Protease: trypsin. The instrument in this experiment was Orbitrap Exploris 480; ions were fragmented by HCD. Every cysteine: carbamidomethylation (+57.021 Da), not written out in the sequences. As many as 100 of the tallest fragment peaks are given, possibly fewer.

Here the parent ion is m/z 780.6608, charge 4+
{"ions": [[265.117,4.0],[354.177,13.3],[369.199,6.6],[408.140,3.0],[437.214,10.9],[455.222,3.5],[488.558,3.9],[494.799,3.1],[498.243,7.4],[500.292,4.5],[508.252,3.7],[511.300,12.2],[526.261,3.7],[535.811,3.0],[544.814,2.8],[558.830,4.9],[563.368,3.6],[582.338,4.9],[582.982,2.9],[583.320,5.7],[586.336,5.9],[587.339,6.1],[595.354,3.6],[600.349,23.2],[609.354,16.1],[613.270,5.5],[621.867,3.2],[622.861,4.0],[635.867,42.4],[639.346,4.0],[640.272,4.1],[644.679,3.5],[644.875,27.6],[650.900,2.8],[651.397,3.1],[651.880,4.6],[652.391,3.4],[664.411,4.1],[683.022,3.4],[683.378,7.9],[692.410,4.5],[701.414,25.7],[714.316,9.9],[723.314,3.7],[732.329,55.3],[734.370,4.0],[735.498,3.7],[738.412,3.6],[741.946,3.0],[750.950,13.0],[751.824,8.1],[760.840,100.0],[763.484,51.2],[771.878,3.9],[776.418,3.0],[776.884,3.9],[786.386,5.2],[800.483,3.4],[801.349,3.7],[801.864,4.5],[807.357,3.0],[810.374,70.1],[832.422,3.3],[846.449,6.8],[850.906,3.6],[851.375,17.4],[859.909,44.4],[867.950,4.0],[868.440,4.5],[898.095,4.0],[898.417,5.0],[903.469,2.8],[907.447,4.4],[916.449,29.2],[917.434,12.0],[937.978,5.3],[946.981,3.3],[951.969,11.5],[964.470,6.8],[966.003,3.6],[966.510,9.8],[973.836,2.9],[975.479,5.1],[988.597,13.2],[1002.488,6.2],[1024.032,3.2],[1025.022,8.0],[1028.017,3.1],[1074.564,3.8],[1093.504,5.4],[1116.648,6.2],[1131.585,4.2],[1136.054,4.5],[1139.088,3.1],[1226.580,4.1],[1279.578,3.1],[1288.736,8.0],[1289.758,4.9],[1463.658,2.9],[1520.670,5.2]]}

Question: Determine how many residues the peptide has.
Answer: The peptide is 30 residues long.

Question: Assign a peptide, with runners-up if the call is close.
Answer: VTPRPVIPGAQTAIVVGPSGEEIHTDEHGR (prob. 99%)

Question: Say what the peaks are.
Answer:
  354.177 int(PGAQ)
  369.199 y3
  455.222 int(PGAQT)
  488.558 y13(3+)
  494.799 b10(2+)
  498.243 y4
  526.261 int(PGAQTA)
  558.830 b11(2+)
  563.368 int(PRPVI)
  600.349 b12-H2O(2+)
  609.354 b12(2+)
  613.270 y5
  635.867 b13-H2O(2+)
  644.875 b13(2+)
  692.410 b14-H2O(2+)
  701.414 b14(2+)
  714.316 y6
  732.329 y13(2+)
  741.946 b15-H2O(2+)
  750.950 b15(2+)
  760.840 y14(2+)
  763.484 b7
  786.386 y23(3+)
  800.483 b16(2+)
  801.864 y15-NH3(2+)
  810.374 y15(2+)
  850.906 y16-H2O(2+)
  851.375 y7
  859.909 y16(2+)
  907.447 y17-H2O(2+)
  916.449 y17(2+)
  951.969 y18(2+)
  973.836 y28(3+)
  988.597 b10
  1002.488 y19(2+)
  1093.504 y9
  1116.648 b11
  1279.578 y11
  1288.736 b13
  1463.658 y13
  1520.670 y14
Probable co-eluting peptide: GQGPETTIVHHAAPAPVAASVGVEYTAPAAPR (4+, m/z 781.40): y5 511.300, y6 582.338, y8 846.449, y10 1074.564, y11 1131.585